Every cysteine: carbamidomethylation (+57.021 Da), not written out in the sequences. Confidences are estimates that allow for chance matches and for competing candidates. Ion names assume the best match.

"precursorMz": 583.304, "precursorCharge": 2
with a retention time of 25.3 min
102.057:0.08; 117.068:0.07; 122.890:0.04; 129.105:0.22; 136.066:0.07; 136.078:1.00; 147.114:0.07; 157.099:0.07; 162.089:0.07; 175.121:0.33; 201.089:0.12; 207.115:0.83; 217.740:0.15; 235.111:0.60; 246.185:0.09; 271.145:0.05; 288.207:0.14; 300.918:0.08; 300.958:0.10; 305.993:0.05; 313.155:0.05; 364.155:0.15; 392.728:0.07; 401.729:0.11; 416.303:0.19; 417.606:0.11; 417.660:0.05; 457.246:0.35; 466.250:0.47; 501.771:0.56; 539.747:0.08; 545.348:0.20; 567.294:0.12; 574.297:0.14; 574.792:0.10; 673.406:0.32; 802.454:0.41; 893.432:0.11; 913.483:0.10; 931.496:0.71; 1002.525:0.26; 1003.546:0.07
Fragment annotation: y1+ +R (175.12), y2+ +I (288.21), y3+ +K (416.30), y4+ +E (545.35), y5+ +Q (673.41), y6+ +E (802.45), y6++ (401.73), y7+ +E (931.50), y7++ (466.25), y8+ +A (1002.53), y8++ (501.77), b2+ +YA (235.11), b3+ +E (364.16), y6-H2O++ (392.73), y7-H2O+ (913.48), y7-H2O++ (457.25), a2+ (207.12), prec-H2O++ (574.30), prec-NH3++ (574.79), internal AE (201.09), imm(E) (102.06), imm(Y) (136.08)
Possible peptides:
#1 YAEEQEKIR | 99%
Modified residues: none
Intensity explained: 81%
Backbone bonds with an ion: 8 of 8
Precursor neutral mass: 1164.593 Da

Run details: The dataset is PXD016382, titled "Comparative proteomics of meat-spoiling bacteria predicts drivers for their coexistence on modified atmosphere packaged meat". Recorded for this sample: material: bacterial cells; medium: meat simulation medium; time: exponential growth phase. Protease for the digest: trypsin. Acquisition: HCD on Q Exactive HF-X.